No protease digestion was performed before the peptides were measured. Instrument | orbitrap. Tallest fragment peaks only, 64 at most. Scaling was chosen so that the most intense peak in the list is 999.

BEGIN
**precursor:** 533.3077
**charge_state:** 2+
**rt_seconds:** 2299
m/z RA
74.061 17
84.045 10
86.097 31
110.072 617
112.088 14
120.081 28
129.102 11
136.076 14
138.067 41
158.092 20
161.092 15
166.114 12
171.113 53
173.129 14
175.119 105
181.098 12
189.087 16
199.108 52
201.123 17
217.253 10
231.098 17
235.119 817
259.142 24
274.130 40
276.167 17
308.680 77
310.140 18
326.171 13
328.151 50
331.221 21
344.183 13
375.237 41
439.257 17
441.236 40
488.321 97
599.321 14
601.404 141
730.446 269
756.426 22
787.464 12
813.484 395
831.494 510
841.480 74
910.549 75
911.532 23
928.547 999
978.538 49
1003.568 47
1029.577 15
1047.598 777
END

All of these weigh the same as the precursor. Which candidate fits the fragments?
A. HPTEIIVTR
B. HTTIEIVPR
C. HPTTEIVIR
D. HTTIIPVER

It's A: HPTEIIVTR.

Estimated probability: 99%
Matched peaks: Imm-T 74.061, Imm-E-H2O 84.045, Imm-L/I 86.097, Imm-H 110.072, Imm-R-NH3 112.088, y1-NH3 158.092, internal PT-CO 171.113, internal VT-CO 173.129, y1 175.119, internal PT-H2O 181.098, internal PT 199.108, internal VT 201.123, internal TE 231.098, b2 235.119, y2-NH3 259.142, y2 276.167, internal PTE-H2O 310.140, internal TEI-H2O 326.171, internal PTE 328.151, internal TEI 344.183, y3 375.237, internal PTEI 441.236, y4 488.321, y5 601.404, y6 730.446, y7-H2O 813.484, y7 831.494, y8 928.547